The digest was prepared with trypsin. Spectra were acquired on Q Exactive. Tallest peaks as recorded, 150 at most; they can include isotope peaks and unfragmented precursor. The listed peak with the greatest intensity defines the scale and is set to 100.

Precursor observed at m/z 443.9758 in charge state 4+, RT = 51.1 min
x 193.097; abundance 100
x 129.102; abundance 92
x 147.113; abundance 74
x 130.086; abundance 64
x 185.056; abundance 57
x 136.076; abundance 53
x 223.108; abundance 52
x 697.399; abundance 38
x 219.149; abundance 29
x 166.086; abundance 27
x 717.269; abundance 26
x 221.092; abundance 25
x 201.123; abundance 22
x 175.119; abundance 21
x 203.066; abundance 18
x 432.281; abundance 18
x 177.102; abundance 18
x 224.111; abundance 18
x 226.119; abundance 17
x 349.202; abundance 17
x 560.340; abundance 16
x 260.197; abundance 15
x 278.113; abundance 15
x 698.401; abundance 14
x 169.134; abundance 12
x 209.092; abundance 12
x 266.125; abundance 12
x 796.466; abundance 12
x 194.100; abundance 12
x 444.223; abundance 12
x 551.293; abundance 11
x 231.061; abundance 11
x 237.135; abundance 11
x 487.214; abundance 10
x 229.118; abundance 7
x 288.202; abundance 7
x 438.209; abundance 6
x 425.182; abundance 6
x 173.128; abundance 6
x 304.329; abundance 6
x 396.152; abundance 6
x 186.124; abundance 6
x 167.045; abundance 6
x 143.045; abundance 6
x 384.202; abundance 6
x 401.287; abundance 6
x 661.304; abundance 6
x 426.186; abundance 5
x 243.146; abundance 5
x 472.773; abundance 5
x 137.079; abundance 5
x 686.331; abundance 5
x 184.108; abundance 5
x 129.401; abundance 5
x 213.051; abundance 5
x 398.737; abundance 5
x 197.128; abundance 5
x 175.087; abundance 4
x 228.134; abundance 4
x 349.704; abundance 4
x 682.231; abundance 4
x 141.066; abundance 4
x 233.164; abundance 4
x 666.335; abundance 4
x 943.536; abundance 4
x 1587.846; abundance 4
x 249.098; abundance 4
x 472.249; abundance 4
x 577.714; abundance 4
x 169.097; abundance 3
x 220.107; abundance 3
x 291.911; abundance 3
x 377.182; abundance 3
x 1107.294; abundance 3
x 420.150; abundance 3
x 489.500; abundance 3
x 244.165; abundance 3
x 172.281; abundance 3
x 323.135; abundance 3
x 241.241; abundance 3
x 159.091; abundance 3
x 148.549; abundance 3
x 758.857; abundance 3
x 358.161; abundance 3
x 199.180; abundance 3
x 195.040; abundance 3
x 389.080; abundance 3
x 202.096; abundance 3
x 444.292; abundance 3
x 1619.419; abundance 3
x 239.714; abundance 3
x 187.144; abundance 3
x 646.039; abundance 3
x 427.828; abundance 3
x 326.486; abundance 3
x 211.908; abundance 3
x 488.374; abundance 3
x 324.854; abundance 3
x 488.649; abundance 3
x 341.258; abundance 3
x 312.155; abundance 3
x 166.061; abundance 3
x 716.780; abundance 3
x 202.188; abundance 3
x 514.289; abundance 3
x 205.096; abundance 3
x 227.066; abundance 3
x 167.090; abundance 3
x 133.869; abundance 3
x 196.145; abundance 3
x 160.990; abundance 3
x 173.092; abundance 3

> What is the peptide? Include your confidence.
DDNKEDIFVHQTAIK (99%)

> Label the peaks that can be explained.
y1-18 = 129.102, y1-17 = 130.086, y1 = 147.113, a2 = 203.066, b2-18 = 213.051, b2 = 231.061, y2 = 260.197, y6(2+) = 349.202, y6(2+) M+1 = 349.704, internal EDI = 358.161, internal FVH = 384.202, y7(2+) = 398.737, y4 = 432.281, internal HQTA = 438.209, internal DNKE = 487.214, y5 = 560.340, y6 = 697.399, y6 M+1 = 698.401, b6 = 717.269, y7 = 796.466, y8 = 943.536

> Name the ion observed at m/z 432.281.
The peak at m/z 432.281 comes from y4, that is, the last 4 residues (TAIK), charge 1+.

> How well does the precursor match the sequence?
Theoretical m/z 443.9758; mass error 0.0 ppm.